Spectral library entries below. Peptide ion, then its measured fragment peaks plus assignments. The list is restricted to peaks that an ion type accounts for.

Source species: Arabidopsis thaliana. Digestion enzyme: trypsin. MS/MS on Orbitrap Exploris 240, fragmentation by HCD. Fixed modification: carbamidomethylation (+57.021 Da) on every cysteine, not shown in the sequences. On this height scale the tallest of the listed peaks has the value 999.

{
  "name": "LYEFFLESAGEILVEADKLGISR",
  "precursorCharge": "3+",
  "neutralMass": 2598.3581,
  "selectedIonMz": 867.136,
  "peakList": [[120.081, 967, "immonium F"], [136.076, 889, "immonium Y"], [175.120, 157, "y1"], [201.124, 105, "internal IS"], [227.177, 93, "internal IL"], [229.119, 92, "internal VE"], [233.167, 112, "internal FL-CO"], [249.127, 100, "internal EF-CO"], [249.160, 999, "a2"], [261.161, 109, "internal FL"], [277.119, 113, "internal EF"], [277.154, 539, "b2"], [293.115, 155, "internal YE"], [295.145, 125, "internal FF"], [406.196, 311, "b3"], [424.187, 98, "internal EFF"], [432.260, 136, "y4"], [440.184, 93, "internal YEF"], [537.273, 104, "internal EFFL"], [673.438, 158, "y6"], [829.458, 140, "y16(2+)"], [829.959, 226, "y16(2+) iso1"], [859.506, 187, "y8"], [893.993, 122, "y17(2+)"], [988.550, 370, "y9"], [1087.612, 270, "y10"], [1200.714, 285, "y11"], [1313.771, 99, "y12"], [1314.782, 134, "y12 iso1"], [1499.853, 118, "y14"], [1500.850, 180, "y14 iso1"]]
}
Posterior probability: 99%

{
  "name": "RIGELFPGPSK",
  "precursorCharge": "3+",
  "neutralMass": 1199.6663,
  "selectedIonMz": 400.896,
  "peakList": [[120.081, 999, "immonium F"], [127.087, 29, "b2-NH3(2+)"], [129.103, 98, "y1-H2O"], [130.087, 31, "y1-NH3"], [147.113, 56, "y1"], [155.082, 59, "internal PG"], [159.077, 113, "internal GE-CO"], [185.093, 23, "internal PS"], [187.072, 135, "internal GE"], [234.145, 24, "y2"], [243.140, 160, "y5(2+)"], [331.198, 80, "y3"], [388.220, 100, "y4"], [456.257, 212, "b4"], [467.264, 19, "y5-H2O"], [485.272, 245, "y5"], [541.347, 91, "a5"], [569.342, 295, "b5"], [688.419, 61, "a6"], [716.411, 35, "b6"]]
}
Posterior probability: 99%

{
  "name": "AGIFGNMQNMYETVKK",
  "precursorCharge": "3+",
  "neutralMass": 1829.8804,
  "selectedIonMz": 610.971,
  "peakList": [[120.081, 999, "immonium F"], [129.066, 143, "b2"], [129.103, 483, "y1-H2O"], [130.087, 122, "y1-NH3"], [136.076, 328, "immonium Y"], [143.118, 310, "internal GI-CO"], [147.114, 291, "y1"], [171.114, 68, "internal GI"], [172.073, 126, "internal GN"], [173.129, 162, "internal TV-CO"], [201.123, 142, "internal TV"], [205.098, 77, "internal FG"], [214.157, 74, "a3"], [233.166, 157, "internal IF-CO"], [242.151, 213, "b3"], [260.107, 63, "internal MQ"], [261.161, 57, "internal IF"], [275.208, 208, "y2"], [303.115, 55, "internal GNM"], [319.142, 184, "internal FGN"], [475.326, 92, "y4"], [604.374, 138, "y5"], [693.332, 74, "y11(2+)"], [713.338, 77, "y12-NH3(2+)"], [721.843, 158, "y12(2+)"], [767.434, 200, "y6"], [786.874, 68, "y13-NH3(2+)"], [795.380, 282, "y13(2+)"], [898.470, 138, "y7"], [1012.513, 335, "y8"], [1123.543, 109, "y9-NH3"], [1140.566, 184, "y9"], [1271.608, 65, "y10"]]
}
Posterior probability: 99%